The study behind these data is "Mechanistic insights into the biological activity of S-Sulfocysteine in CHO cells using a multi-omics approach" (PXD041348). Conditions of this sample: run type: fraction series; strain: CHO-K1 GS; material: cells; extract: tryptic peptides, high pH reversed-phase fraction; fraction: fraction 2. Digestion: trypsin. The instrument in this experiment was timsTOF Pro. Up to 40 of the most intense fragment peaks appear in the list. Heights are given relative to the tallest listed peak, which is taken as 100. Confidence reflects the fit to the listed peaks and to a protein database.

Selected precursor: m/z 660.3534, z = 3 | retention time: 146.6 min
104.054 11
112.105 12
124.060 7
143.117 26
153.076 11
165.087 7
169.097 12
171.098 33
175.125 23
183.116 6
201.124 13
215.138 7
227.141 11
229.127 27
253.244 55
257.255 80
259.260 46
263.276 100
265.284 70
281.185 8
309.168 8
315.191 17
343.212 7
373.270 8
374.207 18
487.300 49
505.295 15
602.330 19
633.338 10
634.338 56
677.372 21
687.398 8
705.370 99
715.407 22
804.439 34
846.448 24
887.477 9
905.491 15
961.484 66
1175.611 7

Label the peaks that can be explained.
imm(M) 104.054
internal VT 201.124
internal TL 215.138
y2-NH3 229.127
y5 487.300
b2 505.295
y6 602.330
b3 634.338
b4 705.370
y7 715.407
b5 804.439
y8 846.448
b6-H2O 887.477
b6 905.491
y9 961.484
y11 1175.611

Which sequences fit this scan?
[+304.2071]-AEEAVTLDMLDLGAAR (99%)

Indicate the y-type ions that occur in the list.
y5, y6, y7, y8, y9 and y11.

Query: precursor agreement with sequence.
The computed m/z is 660.3528; the error is therefore +0.9 ppm.